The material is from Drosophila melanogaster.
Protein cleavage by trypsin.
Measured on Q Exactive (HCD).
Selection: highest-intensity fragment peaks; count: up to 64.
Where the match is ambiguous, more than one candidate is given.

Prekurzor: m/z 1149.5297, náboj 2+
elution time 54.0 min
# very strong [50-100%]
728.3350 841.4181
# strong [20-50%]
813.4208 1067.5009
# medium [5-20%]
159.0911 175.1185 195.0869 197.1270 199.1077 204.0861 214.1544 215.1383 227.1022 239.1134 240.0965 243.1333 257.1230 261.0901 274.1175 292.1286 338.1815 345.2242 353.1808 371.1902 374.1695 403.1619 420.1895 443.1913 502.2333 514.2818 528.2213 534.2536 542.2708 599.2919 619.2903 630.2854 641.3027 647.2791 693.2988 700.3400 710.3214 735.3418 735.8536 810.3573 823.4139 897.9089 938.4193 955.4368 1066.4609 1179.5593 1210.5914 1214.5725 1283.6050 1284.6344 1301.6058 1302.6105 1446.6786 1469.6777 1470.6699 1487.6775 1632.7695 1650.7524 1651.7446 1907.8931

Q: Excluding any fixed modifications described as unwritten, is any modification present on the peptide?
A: No reportable modification.

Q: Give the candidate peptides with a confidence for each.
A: LSHGFGEIPEFSWYQQIEM (confidence 0.99)

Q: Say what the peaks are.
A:
* 841.4181 = b8
* 728.3350 = b7
* 813.4208 = a8
* 1067.5009 = b10
* 159.0911 = imm. W
* 292.1286 = int YQ
* 1214.5725 = b11
* 227.1022 = int PE
* 261.0901 = y2-H2O
* 542.2708 = b5
* 243.1333 = int EI
* 1302.6105 = b12 13C
* 420.1895 = int YQQ
* 1066.4609 = y8-H2O
* 1301.6058 = b12
* 1487.6775 = b13
* 1283.6050 = b12-H2O
* 353.1808 = int QIE-H2O
* 502.2333 = y4-H2O
* 1651.7446 = b14 13C
* 630.2854 = y5-H2O
* 647.2791 = int PEFSW
* 215.1383 = int EI-CO
* 700.3400 = a7
* 823.4139 = b8-H2O
* 338.1815 = b3
* 257.1230 = int QQ
* 599.2919 = b6
* 1470.6699 = b13-H2O 13C
* 1469.6777 = b13-H2O
* 274.1175 = int SW
* 1650.7524 = b14
* 710.3214 = b7-H2O
* 371.1902 = int QIE
* 195.0869 = int HG
* 735.3418 = b13-H2O 2+
* 534.2536 = b10 2+
* 199.1077 = int PE-CO
* 374.1695 = y3-H2O